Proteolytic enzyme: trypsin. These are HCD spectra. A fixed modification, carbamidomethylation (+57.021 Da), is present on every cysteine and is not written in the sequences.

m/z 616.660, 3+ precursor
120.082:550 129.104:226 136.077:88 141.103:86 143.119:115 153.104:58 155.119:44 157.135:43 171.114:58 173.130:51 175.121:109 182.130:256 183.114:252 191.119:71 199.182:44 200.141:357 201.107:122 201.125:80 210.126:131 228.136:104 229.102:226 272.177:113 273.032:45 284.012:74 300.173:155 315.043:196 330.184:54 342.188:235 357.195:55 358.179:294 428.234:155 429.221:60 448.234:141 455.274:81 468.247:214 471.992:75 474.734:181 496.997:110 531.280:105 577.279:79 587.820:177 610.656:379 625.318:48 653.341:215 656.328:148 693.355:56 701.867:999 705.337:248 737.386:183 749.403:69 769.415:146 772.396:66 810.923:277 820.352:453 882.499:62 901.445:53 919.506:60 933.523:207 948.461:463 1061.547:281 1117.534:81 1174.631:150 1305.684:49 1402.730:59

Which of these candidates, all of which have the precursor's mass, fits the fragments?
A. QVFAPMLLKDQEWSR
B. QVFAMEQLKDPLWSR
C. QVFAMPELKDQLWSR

A. The matched b and y ions number 17 for A, 8 for B and 10 for C.

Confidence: 99%
Explained peaks: 120.082: Imm-F, 175.121: y1, 200.141: a2, 201.107: internal PM-CO, 210.126: b2-H2O, 228.136: b2, 229.102: internal PM, 342.188: internal PML, 357.195: b3-H2O, 358.179: b3-NH3, 428.234: b4-H2O, 429.221: b4-NH3, 448.234: y3, 455.274: internal PMLL, 474.734: y7++, 531.280: y8++, 577.279: y4, 587.820: y9++, 610.656: precursor-H2O+++, 653.341: y10++, 656.328: b6-H2O, 693.355: y11-NH3++, 701.867: y11++, 705.337: y5, 737.386: y12++, 769.415: b7-H2O, 810.923: y13++, 882.499: b8-H2O, 948.461: y7, 1061.547: y8, 1174.631: y9, 1305.684: y10, 1402.730: y11